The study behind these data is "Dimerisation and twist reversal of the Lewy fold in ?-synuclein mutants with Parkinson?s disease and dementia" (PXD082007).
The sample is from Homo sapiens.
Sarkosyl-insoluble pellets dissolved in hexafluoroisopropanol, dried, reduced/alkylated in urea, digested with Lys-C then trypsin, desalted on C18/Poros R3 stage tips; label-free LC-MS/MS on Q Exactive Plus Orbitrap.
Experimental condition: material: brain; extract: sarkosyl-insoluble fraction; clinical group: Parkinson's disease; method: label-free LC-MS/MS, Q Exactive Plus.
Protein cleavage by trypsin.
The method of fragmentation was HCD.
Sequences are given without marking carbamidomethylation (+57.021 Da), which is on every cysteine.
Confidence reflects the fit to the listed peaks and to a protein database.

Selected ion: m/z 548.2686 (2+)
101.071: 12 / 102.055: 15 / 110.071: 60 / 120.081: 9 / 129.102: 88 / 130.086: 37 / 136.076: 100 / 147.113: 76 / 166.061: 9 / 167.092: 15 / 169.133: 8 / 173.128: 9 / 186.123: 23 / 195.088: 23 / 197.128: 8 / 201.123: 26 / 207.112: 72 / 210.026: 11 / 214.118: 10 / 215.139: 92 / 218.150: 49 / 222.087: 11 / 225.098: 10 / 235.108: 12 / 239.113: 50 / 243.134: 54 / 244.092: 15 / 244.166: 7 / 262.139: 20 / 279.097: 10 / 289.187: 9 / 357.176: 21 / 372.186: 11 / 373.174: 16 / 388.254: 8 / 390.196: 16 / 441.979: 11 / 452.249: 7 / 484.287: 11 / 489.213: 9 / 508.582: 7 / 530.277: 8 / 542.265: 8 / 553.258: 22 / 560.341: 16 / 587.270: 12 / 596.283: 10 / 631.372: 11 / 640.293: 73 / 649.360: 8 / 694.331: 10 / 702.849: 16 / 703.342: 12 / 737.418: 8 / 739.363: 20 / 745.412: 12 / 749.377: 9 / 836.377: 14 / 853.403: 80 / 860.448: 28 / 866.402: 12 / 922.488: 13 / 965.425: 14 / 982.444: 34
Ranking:
- IENVSYQDK (high)
Precursor mass error: -1.6 ppm | Explained intensity: 57% | Cleavages seen: 8 of 8 | Protein's organism: Homo sapiens | Measured neutral mass: 1094.523 Da
Peak labels:
136.08	imm(Y)
215.14	a2
129.10	y1-H2O
853.40	y7
147.11	y1
640.29	y5
243.13	b2
130.09	y1-NH3
982.44	y8
186.12	int NV-CO
553.26	y4
357.18	b3
739.36	y6
262.14	y2
373.17	y3-NH3
390.20	y3
102.06	imm(E)
244.09	int EN
836.38	y7-NH3
965.43	y8-NH3
101.07	imm(Q)
372.19	y3-H2O
214.12	int NV